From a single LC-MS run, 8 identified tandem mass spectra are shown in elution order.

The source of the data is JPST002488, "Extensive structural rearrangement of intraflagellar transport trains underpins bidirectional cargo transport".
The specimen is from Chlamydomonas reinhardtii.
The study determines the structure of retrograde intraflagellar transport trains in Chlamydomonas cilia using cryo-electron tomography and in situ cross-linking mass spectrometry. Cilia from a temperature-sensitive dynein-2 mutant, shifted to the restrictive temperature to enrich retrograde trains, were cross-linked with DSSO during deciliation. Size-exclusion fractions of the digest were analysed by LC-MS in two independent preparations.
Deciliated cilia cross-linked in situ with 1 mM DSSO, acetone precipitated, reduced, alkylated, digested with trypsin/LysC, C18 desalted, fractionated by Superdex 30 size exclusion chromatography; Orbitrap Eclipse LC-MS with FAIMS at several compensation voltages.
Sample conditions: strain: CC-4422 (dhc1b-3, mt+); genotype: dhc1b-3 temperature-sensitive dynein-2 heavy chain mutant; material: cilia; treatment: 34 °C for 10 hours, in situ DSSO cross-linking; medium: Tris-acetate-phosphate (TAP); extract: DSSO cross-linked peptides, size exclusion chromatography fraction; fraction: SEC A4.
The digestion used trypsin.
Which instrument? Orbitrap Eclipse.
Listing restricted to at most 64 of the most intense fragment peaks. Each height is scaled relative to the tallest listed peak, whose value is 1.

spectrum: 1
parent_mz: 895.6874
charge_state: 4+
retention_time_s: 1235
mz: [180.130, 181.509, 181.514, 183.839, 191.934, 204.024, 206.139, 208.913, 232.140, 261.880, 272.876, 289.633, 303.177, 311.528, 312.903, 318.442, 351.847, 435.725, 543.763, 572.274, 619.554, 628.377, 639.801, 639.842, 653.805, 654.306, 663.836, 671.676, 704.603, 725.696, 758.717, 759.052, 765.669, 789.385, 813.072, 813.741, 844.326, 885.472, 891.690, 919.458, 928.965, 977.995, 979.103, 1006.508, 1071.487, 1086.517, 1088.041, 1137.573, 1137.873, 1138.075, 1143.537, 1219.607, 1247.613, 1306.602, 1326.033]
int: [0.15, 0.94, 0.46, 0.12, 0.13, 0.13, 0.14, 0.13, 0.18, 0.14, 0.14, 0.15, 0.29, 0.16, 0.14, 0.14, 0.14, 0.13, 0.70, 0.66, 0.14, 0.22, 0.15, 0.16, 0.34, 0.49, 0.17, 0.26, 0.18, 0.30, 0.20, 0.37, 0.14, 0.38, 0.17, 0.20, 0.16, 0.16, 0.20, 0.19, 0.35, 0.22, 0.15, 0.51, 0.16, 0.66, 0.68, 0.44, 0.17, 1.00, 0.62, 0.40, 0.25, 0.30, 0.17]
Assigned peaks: 232.140: y2 +GR | 303.177: y3 +A | 789.385: y8 | 1086.517: y11 +PEA | 543.763: y11^2+ | 1143.537: y12 +G | 572.274: y12^2+ | 1306.602: y13 +Y | 653.805: y13^2+ | 628.377: b6 | 977.995: b19^2+ | 1006.508: b20^2+ +G | 1088.041: b21^2+ +Y | 725.696: b21^3+ | 1137.573: b22^2+ +V | 758.717: b22^3+ | 813.072: b23^3+ +Y | 1247.613: b24^2+ +G | 919.458: b18-H2O^2+ | 654.306: y13^2+ isotope | 759.052: b22^3+ isotope | 1138.075: b22^2+ isotope
Interpretation: VSVSRVPGAAAKPEDEFDVGYVYGPEASNADVAGR 90%
Intensity explained: 58%
Protein: Kinesin motor domain-containing protein (CHLRE_16g660900v5, A0A2K3CTI1)
Observed mass: 3578.720 Da

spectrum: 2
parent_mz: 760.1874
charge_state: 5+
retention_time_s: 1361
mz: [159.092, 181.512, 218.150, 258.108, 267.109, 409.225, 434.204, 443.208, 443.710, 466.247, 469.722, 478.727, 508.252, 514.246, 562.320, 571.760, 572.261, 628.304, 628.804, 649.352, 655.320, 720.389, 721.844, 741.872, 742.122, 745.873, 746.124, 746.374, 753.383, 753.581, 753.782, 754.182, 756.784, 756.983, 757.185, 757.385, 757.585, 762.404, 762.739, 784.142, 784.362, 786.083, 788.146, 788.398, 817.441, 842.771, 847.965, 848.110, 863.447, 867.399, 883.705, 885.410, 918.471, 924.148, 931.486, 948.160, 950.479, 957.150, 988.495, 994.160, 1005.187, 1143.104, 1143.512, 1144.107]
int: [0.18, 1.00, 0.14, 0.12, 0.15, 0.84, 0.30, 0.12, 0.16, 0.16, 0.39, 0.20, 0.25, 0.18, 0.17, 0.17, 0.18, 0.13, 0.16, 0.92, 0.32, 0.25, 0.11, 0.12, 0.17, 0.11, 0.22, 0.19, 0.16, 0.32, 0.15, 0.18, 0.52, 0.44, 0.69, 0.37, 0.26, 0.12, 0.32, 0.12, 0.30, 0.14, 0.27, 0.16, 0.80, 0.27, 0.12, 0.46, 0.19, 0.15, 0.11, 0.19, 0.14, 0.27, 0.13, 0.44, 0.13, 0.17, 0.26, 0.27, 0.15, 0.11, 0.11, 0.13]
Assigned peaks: 218.150: y2 +AK | 562.320: y6 | 649.352: y7 +S | 720.389: y8 +A | 817.441: y9 +P | 409.225: y9^2+ | 931.486: y10 +N | 466.247: y10^2+ | 847.965: y17^2+ | 1143.104: y23^2+ | 762.404: y23^3+ | 786.083: y24^3+ +A | 848.110: y25^3+ +W | 924.148: y27^3+ +DL | 1005.187: y30^3+ +TAA | 267.109: b2 +EH | 508.252: b5 +GAL | 655.320: b6 +F | 784.362: b7 +E | 885.410: b8 +T | 443.208: b8^2+ | 478.727: b9^2+ +A | 514.246: b10^2+ +A | 571.760: b11^2+ +D | 628.304: b12^2+ +L | 994.160: b28^3+ | 867.399: b8-H2O | 434.204: b8-H2O^2+ | 469.722: b9-H2O^2+ | 756.784: p-NH3^5+ | 258.108: int. AAD | 159.092: W immonium | 572.261: b11^2+ isotope | 628.804: b12^2+ isotope | 756.983: p-NH3^5+ isotope | 757.185: p-NH3^5+ 2nd isotope | 757.385: p-NH3^5+ 3rd isotope | 762.739: y23^3+ isotope
Interpretation: EHGALFETAADLWAPHAVADHKLVTGQNPASSSAVAK 99%
Intensity explained: 66%
Protein: DJ-1/PfpI domain-containing protein (CHLRE_01g004900v5, A0A2K3E4Y8)
Observed mass: 3795.901 Da

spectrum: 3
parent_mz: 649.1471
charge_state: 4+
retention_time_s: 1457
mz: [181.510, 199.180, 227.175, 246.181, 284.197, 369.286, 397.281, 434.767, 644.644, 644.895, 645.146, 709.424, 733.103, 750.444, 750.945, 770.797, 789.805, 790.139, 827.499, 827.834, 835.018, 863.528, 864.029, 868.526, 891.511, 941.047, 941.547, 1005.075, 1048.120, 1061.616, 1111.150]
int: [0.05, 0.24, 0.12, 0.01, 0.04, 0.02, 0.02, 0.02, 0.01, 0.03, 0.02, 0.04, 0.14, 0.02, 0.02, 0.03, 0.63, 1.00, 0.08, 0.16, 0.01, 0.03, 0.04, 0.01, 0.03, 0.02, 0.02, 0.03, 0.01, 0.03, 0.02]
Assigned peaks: 246.181: y2 +VK | 868.526: y8 | 434.767: y8^2+ | 709.424: y21^3+ | 733.103: y22^3+ +A | 770.797: y23^3+ +L | 789.805: y24^3+ +G | 827.499: y25^3+ +L | 227.175: b2 +LL | 284.197: b3 +G | 397.281: b4 +L | 835.018: b17^2+ | 863.528: b18^2+ +G | 199.180: a2 | 369.286: a4 | 644.644: p-H2O^4+ | 644.895: p-NH3^4+ | 645.146: p-NH3^4+ isotope | 790.139: y24^3+ isotope | 827.834: y25^3+ isotope | 864.029: b18^2+ isotope
Interpretation: LLGLAATPLRPRPAAGLGPGQVQLVK 90%
Intensity explained: 92%
Protein: C2 domain-containing protein (CHLRE_06g254850v5, A0A2K3DM86)
Observed mass: 2592.559 Da

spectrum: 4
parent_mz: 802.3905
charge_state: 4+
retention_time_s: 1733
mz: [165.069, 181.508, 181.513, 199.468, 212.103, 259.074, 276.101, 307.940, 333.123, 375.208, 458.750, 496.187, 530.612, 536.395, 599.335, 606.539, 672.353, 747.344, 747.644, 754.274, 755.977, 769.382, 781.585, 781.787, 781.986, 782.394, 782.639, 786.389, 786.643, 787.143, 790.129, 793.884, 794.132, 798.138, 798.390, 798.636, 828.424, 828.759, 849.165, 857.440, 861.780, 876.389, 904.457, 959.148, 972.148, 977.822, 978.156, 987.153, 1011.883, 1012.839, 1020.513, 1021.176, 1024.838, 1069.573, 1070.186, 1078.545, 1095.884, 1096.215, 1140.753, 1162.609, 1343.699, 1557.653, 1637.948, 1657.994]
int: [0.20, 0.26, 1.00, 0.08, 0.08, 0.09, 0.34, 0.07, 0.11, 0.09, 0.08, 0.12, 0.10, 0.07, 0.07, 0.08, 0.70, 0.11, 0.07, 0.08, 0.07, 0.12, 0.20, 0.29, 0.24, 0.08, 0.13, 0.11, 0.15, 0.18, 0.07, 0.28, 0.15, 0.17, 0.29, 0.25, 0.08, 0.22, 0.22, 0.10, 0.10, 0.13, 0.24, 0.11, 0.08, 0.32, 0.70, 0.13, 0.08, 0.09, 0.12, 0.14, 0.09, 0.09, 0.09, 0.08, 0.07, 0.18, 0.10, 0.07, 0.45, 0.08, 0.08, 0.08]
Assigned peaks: 857.440: y7 | 1343.699: y11 | 672.353: y11^2+ | 828.424: y22^3+ | 904.457: y24^3+ +EV | 977.822: y26^3+ +GY | 1020.513: y27^3+ +Q | 276.101: b2 +M[+15.9949]Q | 333.123: b3 +G | 496.187: b4 +Y | 212.103: b2-CH4SO | 259.074: b2-NH3 | 786.389: p-CH4SO^4+ | 798.138: p-NH3^4+ | 786.643: p-CH4SO^4+ isotope | 798.390: p-NH3^4+ isotope | 798.636: p-NH3^4+ 2nd isotope | 828.759: y22^3+ isotope | 978.156: y26^3+ isotope
Interpretation: M[+15.9949]QGYEVTRAPEDVGNSIPNFKEGIFTYK 90%
Intensity explained: 43%
Protein: Uncharacterized protein (CHLRE_03g200700v5, A0A2K3DZF0)
Observed mass: 3205.533 Da

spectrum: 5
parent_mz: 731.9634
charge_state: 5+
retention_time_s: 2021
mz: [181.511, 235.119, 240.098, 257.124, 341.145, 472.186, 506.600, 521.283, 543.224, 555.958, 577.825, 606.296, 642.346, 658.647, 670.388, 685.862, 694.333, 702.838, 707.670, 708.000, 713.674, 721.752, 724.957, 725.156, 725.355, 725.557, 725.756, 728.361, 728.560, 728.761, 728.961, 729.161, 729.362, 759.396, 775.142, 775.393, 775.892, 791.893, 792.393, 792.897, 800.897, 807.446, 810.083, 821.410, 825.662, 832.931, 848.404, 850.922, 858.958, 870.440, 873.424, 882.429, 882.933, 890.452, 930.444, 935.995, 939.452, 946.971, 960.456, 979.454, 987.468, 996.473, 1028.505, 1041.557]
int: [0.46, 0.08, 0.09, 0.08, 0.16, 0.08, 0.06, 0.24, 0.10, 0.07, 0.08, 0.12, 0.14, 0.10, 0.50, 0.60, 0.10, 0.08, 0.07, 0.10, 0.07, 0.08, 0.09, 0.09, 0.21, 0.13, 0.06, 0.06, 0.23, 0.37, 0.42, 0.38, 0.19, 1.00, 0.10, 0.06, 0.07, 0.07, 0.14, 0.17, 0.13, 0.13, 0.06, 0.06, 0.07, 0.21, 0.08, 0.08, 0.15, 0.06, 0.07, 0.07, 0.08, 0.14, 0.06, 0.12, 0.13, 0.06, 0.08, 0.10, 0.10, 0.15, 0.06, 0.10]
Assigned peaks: 670.388: y6 | 807.446: y7 +H | 1041.557: y9 +PH | 521.283: y9^2+ | 577.825: y10^2+ +L | 642.346: y11^2+ +E | 685.862: y12^2+ +S | 759.396: y13^2+ +F | 506.600: y13^3+ | 832.931: y14^2+ +F | 946.971: y16^2+ +NN | 1028.505: y17^2+ +Y | 257.124: b2 +QQ | 702.838: b13^2+ | 800.897: b15^2+ +PV | 882.429: b16^2+ +Y | 939.452: b17^2+ +N | 996.473: b18^2+ +N | 240.098: b2-NH3 | 341.145: b3-NH3 | 472.186: b4-NH3 | 543.224: b5-NH3 | 791.893: b15-H2O^2+ | 873.424: b16-H2O^2+ | 930.444: b17-H2O^2+ | 987.468: b18-H2O^2+ | 728.361: p-H2O^5+ | 728.560: p-NH3^5+ | 235.119: int. PH | 728.761: p-NH3^5+ isotope | 728.961: p-NH3^5+ 2nd isotope | 729.161: p-NH3^5+ 3rd isotope | 882.933: b16^2+ isotope
Interpretation: QQTMAGGFNIERAPVYNNFFSELPHHPPSTLR 90%
Intensity explained: 64%
Observed mass: 3654.781 Da

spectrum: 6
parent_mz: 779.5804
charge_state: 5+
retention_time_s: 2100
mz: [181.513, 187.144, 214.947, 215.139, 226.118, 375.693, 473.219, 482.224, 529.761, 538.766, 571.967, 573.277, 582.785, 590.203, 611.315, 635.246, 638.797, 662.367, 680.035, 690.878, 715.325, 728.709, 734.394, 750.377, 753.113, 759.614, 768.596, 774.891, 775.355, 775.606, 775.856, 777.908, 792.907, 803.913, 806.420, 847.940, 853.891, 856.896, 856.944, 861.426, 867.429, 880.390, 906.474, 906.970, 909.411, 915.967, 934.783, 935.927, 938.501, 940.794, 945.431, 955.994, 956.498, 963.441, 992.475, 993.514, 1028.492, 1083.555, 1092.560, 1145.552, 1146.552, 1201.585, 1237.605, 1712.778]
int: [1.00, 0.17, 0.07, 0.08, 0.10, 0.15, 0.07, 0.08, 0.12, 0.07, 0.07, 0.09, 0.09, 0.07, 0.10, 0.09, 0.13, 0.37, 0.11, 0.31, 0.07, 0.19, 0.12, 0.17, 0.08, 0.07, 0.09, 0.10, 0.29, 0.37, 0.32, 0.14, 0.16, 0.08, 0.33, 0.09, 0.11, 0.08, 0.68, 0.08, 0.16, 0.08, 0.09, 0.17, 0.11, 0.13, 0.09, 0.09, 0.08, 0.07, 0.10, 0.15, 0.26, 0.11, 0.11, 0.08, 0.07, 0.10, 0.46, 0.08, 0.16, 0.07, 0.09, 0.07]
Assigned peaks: 662.367: y13^2+ | 690.878: y14^2+ +G | 734.394: y15^2+ +S | 777.908: y16^2+ +S | 806.420: y17^2+ +G | 856.944: y18^2+ +T | 906.474: y19^2+ +V | 993.514: y21^2+ +SS | 1092.560: y23^2+ +PT | 728.709: y23^3+ | 867.429: y28^3+ | 215.139: b2 +TL | 715.325: b7 | 963.441: b9 +FT | 847.940: y18-H2O^2+ | 1083.555: y23-H2O^2+ | 945.431: b9-H2O | 1145.552: b11-H2O | 187.144: a2 | 906.970: y19^2+ isotope
Interpretation: TLENEGAFTLSMGSSNAPTSSVTGSSGPGGPVNLKELGDK 90%
Intensity explained: 39%
Protein: Cilia- and flagella-associated protein 100 (FAP100, A8I4E9)
Observed mass: 3892.866 Da

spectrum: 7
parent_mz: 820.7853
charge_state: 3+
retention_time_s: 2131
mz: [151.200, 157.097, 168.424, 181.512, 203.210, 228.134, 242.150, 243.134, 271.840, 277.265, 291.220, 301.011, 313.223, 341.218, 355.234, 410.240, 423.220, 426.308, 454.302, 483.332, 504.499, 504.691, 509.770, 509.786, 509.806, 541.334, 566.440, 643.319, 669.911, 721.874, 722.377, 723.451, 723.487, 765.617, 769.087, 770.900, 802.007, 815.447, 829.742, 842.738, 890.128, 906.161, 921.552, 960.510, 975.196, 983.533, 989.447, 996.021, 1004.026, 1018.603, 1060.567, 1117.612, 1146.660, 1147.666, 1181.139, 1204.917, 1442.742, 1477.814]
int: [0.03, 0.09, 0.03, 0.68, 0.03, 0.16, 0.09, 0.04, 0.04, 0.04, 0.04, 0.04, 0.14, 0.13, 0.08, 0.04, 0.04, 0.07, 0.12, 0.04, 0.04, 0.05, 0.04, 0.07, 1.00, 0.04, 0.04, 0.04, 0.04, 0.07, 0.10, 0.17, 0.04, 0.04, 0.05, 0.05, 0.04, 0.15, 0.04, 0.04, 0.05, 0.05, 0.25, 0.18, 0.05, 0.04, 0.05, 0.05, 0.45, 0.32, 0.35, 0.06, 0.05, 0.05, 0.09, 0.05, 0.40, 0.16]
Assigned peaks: 723.451: y6 | 921.552: y8 +PT | 1018.603: y9 +P | 509.806: y9^2+ | 1146.660: y11 +GA | 1477.814: y14 +PYA | 960.510: y18^2+ | 1004.026: y19^2+ +S | 1060.567: y20^2+ +L | 1181.139: y23^2+ +GAL | 157.097: b2 +VG | 228.134: b3 +A | 341.218: b4 +L | 454.302: b5 +L | 541.334: b6 +S | 983.533: b10 | 1442.742: b15 | 721.874: b15^2+ | 313.223: a4 | 426.308: a5 | 242.150: int. LQ | 355.234: int. GALL | 722.377: b15^2+ isotope | 1147.666: y11 isotope
Interpretation: VGALLSGTFHPYAGAPPTPLQPLR 90%
Intensity explained: 67%
Protein: Deleted in lung and esophageal cancer protein 1 Ig-like domain-containing protein (CHLRE_06g296850v5, A0A2K3DQM4)
Observed mass: 2459.334 Da

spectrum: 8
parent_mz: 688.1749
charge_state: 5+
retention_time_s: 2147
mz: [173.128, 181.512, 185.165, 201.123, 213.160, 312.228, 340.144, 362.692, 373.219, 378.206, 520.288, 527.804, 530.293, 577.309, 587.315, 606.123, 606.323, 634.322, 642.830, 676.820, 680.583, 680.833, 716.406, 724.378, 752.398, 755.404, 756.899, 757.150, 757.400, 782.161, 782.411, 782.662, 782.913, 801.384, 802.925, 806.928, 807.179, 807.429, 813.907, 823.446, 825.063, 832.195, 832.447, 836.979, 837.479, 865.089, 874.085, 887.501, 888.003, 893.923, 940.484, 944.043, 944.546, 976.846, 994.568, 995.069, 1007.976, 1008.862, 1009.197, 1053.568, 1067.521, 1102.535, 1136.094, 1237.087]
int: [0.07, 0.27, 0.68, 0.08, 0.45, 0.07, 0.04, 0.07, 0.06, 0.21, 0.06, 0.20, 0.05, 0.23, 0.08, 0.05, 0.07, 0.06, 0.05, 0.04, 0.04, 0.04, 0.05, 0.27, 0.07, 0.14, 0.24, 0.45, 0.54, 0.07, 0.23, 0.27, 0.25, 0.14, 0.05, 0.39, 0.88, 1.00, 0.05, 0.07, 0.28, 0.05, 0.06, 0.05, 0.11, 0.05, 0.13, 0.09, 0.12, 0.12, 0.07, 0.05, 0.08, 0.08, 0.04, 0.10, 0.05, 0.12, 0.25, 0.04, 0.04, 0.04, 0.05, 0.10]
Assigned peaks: 530.293: y6 | 587.315: y7 +G | 755.404: y9 +PA | 378.206: y9^2+ | 940.484: y12 +GGA | 1053.568: y13 +L | 716.406: y16^2+ +HLK | 836.979: y19^2+ +GAL | 887.501: y20^2+ +T | 944.043: y21^2+ +L | 994.568: y22^2+ +T | 1008.862: y30^3+ | 213.160: b2 +LV | 312.228: b3 +V | 185.165: a2 | 888.003: y20^2+ isotope | 944.546: y21^2+ isotope | 1009.197: y30^3+ isotope
Interpretation: LVVTPMTDRC[+57.0215]YLTLTGALHLKLGGAPAGPAGTGK 90%
Intensity explained: 25%
Observed mass: 3435.838 Da